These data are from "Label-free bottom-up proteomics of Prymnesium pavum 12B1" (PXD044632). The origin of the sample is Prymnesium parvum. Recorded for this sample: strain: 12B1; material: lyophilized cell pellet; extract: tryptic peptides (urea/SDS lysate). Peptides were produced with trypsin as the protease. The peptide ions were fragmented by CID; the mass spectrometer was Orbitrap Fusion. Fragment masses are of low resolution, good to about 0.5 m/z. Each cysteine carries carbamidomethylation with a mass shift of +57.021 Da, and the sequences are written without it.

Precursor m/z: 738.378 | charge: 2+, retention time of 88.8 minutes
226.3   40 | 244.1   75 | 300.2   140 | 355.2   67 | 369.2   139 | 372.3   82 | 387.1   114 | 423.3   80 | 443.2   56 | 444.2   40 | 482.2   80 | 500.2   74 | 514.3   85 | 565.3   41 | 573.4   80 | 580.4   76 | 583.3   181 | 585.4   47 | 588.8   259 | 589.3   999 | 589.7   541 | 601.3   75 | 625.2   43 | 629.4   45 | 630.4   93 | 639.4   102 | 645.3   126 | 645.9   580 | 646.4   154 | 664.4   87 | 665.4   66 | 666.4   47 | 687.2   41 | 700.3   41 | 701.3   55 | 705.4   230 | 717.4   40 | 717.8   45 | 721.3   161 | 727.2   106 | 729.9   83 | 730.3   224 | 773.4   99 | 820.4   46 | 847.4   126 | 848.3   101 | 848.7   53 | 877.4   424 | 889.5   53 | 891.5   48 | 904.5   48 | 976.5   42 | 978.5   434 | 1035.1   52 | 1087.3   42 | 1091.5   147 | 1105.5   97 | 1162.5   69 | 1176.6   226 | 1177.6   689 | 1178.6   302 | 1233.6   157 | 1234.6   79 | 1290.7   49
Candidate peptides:
1. SVLPTMFDAAAQPK - 99%
Modified residues: none
Calculated mass: 1474.7490 Da
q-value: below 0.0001
Protein: LOV domain-containing protein (AB1Y20_009768, A0AB34K2J2)
Order taken from the database: S1-V2, P4-T5, P13-K14
Peak identities:
ion	m/z
y_2	244.1
y_3	372.3
y_4	443.2
y_5	514.3
y_6	585.4
y_7	700.3
y_8	847.4
y_9	978.5
y_11	1176.6
y_11++	589.3
y_12++	645.3
b_3	300.2
b_6	629.4
b_8	891.5
y_2-H2O	226.3
y_3-NH3	355.2
a_4	369.2
a_6	601.3